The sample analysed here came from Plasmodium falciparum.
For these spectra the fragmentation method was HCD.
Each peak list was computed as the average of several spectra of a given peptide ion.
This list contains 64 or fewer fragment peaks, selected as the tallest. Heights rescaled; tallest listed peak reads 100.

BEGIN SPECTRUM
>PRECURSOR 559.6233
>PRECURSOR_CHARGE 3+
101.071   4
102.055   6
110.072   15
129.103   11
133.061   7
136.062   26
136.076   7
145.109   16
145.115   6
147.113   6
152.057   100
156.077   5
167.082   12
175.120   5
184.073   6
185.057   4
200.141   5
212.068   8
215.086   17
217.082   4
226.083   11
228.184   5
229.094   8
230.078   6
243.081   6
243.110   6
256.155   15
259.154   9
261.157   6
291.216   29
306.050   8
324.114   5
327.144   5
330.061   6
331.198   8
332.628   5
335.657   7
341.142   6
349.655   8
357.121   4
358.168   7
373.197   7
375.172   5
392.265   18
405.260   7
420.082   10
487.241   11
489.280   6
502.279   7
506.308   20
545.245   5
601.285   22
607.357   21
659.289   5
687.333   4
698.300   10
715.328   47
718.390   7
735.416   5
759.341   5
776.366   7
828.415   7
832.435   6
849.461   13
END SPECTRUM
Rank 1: (itraq4)-NNNNNINQTNTK(itraq4) [near certain, 99%]
Mods: an iTRAQ 4-plex tag on the N-terminus and an iTRAQ 4-plex tag on K12
Chemical formula: C61[13C]6H113N23[15N]2O25
Calculated mass: 1675.8481 Da
Explained intensity: 38%
Bond coverage: 11 of 11
Stretches of unproven order: none
Matched peaks: {"imm. Q": 101.071, "whole tag": 145.109, "b_1": 259.154, "y_1": 291.216, "b_2": 373.197, "y_2": 392.265, "b_3": 487.241, "y_3-NH3": 489.280, "y_3": 506.308, "b_4": 601.285, "y_4": 607.357, "a_5": 687.333, "b_5-NH3": 698.300, "b_5": 715.328, "y_5-NH3": 718.390, "y_5": 735.416, "b_6": 828.415, "y_6-NH3": 832.435, "y_6": 849.461}